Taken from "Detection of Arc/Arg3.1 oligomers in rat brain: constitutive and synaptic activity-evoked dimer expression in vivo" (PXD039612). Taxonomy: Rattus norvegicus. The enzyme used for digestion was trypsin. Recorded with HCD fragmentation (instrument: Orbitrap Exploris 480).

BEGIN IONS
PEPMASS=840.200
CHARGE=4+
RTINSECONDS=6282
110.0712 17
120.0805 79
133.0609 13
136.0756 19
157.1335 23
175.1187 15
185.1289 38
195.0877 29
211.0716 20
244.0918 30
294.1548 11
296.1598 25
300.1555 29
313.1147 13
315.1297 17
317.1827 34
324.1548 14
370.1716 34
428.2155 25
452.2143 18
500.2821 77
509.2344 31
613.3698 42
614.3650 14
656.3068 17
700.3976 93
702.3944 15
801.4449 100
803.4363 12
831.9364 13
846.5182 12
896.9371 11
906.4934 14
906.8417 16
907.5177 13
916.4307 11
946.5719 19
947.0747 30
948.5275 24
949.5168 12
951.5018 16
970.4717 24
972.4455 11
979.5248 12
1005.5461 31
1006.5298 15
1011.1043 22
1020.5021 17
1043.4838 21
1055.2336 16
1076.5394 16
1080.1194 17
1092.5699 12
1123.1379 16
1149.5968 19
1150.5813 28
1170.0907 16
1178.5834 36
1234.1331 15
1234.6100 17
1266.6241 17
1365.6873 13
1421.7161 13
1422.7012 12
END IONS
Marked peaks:
120.0805 → imm(F)
947.0747 → y16^2+ iso1
195.0877 → b2
1011.1043 → y17^2+
946.5719 → y16^2+
110.0712 → imm(H)
1123.1379 → y19^2+
1055.2336 → y26^3+
175.1187 → y1
906.4934 → y23^3+
846.5182 → y14^2+
294.1548 → b3
Putative peptide: GHVEW[Dioxidation]PDFLSHESLLLLQQLRPQNSLLR
Assignment confidence: 0.35
Measured neutral mass: 3356.771 Da